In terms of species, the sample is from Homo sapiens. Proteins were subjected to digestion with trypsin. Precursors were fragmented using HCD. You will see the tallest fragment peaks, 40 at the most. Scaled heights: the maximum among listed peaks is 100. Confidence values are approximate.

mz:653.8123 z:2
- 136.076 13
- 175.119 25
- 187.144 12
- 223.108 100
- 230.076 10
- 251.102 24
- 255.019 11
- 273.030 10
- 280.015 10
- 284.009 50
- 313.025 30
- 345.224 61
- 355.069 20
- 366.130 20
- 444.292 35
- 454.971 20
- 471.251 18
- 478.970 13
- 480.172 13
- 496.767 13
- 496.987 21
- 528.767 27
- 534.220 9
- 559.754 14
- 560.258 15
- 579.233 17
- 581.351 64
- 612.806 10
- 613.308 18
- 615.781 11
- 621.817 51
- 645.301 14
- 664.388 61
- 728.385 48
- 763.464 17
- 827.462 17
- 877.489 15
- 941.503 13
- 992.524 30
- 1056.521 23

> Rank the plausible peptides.
SYDNVM[+15.9949]HVGLR
Chance of being right: 99%
Other contenders: none in contention

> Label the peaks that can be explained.
| m/z | ion |
|---|---|
| 175.119 | y1 |
| 345.224 | y3 |
| 444.292 | y4 |
| 581.351 | y5 |
| 728.385 | y6 |
| 827.462 | y7 |
| 941.503 | y8 |
| 471.251 | y8++ |
| 1056.521 | y9 |
| 528.767 | y9++ |
| 251.102 | b2 |
| 366.130 | b3 |
| 480.172 | b4 |
| 579.233 | b5 |
| 664.388 | y6-CH4SO |
| 992.524 | y9-CH4SO |
| 496.767 | y9-CH4SO++ |
| 223.108 | a2 |
| 621.817 | p-CH4SO++ |
| 645.301 | p-NH3++ |
| 230.076 | internal-DN |
| 136.076 | Y immonium |

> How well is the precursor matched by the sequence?
The m/z calculates to 653.8141, so the error is -2.7 ppm.